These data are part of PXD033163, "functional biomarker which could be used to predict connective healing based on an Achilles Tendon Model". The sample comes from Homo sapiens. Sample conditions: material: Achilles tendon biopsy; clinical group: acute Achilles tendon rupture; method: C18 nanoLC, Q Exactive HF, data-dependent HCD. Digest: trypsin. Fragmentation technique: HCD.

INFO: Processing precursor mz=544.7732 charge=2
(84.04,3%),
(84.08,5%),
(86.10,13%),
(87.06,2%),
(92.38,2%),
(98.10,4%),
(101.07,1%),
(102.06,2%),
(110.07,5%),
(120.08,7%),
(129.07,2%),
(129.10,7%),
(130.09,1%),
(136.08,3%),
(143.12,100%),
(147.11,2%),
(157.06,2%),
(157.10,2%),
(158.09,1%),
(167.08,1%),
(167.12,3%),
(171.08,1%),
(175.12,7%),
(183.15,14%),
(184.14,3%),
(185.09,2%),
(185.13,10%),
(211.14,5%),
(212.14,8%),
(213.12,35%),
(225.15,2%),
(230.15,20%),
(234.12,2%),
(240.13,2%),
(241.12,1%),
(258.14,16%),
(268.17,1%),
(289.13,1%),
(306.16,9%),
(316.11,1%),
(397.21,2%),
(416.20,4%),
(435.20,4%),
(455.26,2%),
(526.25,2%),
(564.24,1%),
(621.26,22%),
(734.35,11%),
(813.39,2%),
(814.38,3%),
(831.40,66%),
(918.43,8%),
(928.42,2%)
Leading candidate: [Carbamidomethyl]-LSPLGEEMR - probable
Modifications: carbamidomethylation on the N-terminus; Calculated mass: 1087.5332 Da; Error: -1.2 ppm; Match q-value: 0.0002; Source protein: Apolipoprotein A-I (APOA1, P02647); Protein's organism: Homo sapiens
Ions assigned:
mz,ion
84.04,immonium E-18
86.10,immonium L/I
102.06,immonium E
143.12,a1
157.10,int SP-28
158.09,y1-17
167.08,int SP-18
175.12,y1
183.15,int PL-28
185.09,int SP
211.14,int PL
230.15,a2
240.13,b2-18
258.14,b2
268.17,int PLG
289.13,y2-17
306.16,y2
316.11,int GEE
397.21,int PLGE
416.20,y7(2+)
435.20,y3
526.25,int PLGEE
564.24,y4
621.26,y5
734.35,y6
813.39,y7-18
814.38,y7-17
831.40,y7
918.43,y8